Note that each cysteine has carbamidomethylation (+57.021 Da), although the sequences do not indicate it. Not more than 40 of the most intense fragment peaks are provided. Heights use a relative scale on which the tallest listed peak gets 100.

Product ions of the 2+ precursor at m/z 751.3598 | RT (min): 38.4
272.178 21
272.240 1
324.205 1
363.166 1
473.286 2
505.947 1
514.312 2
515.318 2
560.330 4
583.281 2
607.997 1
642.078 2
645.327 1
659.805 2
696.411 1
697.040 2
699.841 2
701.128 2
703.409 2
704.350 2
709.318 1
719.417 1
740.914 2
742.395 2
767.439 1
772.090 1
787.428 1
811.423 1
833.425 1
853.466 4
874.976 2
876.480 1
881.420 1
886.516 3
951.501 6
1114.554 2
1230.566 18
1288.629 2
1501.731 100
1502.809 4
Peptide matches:
  RDYAFVEFSDPR | possible, 60%
Fragment assignments:
881.420 b7
1230.566 b10

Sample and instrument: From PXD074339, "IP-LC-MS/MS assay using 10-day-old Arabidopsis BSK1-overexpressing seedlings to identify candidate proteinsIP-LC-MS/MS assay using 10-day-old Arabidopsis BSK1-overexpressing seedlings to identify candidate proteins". Sample species: Arabidopsis thaliana. Digestion enzyme: trypsin. Instrument used: timsTOF Pro. Fragmentation used: CID.